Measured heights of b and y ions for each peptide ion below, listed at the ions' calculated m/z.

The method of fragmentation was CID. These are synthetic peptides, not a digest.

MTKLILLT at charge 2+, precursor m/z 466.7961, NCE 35
[233.10] 320 = b2, [233.15] 320 = y2, [294.18] 1 = b5++
[346.23] 147 = y3, [350.72] 64 = b6++, [350.75] 64 = y6++
[361.19] 54 = b3, [401.28] 7 = y7++, [407.27] 941 = b7++
[459.32] 58 = y4, [474.27] 43 = b4, [572.40] 38 = y5
[587.36] 470 = b5, [700.44] 979 = b6, [700.50] 979 = y6
[801.54] 249 = y7, [813.53] 999 = b7

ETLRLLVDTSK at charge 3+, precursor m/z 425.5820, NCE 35
[147.11] 2 = y1, [168.10] 1 = y3++, [231.10] 4 = b2
[234.14] 6 = y2, [250.65] 1 = b4++, [307.19] 2 = b5++
[335.19] 42 = y3, [344.18] 1 = b3, [363.73] 28 = b6++
[388.23] 9 = y7++, [450.22] 270 = y4, [470.78] 1 = b8++
[521.30] 15 = b9++, [522.82] 28 = y9++, [549.29] 999 = y5
[564.82] 12 = b10++, [573.35] 4 = y10++, [613.37] 3 = b5
[662.37] 40 = y6, [726.45] 2 = b6, [775.46] 5 = y7
[825.52] 1 = b7, [931.56] 1 = y8

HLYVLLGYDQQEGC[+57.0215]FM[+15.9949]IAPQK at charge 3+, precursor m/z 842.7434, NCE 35
[251.15] 1 = b2, [257.14] 2 = b4++, [275.17] 4 = y2
[352.19] 1 = y6++, [370.23] 1 = b6++, [372.22] 261 = y3
[414.21] 8 = b3, [425.73] 14 = y7++, [443.26] 134 = y4
[480.27] 6 = b8++, [505.74] 13 = y8++, [513.28] 20 = b4
[534.25] 8 = y9++, [556.35] 32 = y5, [598.78] 17 = y10++
[626.37] 21 = b5, [662.80] 20 = y11++, [665.84] 30 = b11++
[703.38] 24 = y6, [726.83] 18 = y12++, [730.36] 72 = b12++
[739.45] 68 = b6, [758.88] 8 = b13++, [784.35] 37 = y13++
[796.47] 23 = b7, [850.45] 12 = y7, [865.88] 9 = y14++
[894.39] 60 = y15++, [912.42] 22 = b15++, [950.93] 7 = y16++
[959.53] 31 = b8, [985.94] 84 = b16++, [1007.47] 27 = y17++
[1010.48] 23 = y8, [1042.48] 323 = b17++, [1057.01] 6 = y18++
[1067.50] 65 = y9, [1074.56] 22 = b9, [1078.00] 999 = b18++
[1126.53] 12 = b19++, [1138.54] 12 = y19++, [1190.56] 67 = b20++
[1195.08] 2 = y20++, [1196.54] 39 = y10, [1202.62] 17 = b10
[1324.60] 6 = y11, [1330.68] 13 = b11, [1452.66] 1 = y12
[1459.72] 8 = b12, [1567.69] 1 = y13, [1676.77] 3 = b14
[1823.84] 1 = b15

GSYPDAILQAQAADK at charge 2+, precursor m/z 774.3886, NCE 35
[262.14] 24 = y2, [308.12] 8 = b3, [333.18] 30 = y3
[366.19] 1 = y7++, [404.21] 75 = y4, [405.18] 16 = b4
[422.73] 1 = y8++, [479.27] 2 = y9++, [520.20] 11 = b5
[532.27] 60 = y5, [572.30] 1 = y11++, [591.24] 35 = b6
[603.31] 170 = y6, [620.83] 999 = y12++, [702.36] 299 = y13++
[704.33] 128 = b7, [731.37] 204 = y7, [745.88] 8 = y14++
[817.41] 49 = b8, [844.45] 481 = y8, [945.47] 50 = b9
[957.54] 153 = y9, [1016.50] 39 = b10, [1028.57] 71 = y10
[1143.60] 33 = y11, [1144.56] 65 = b11, [1215.60] 26 = b12
[1240.65] 183 = y12, [1286.64] 30 = b13, [1401.66] 21 = b14
[1403.72] 3 = y13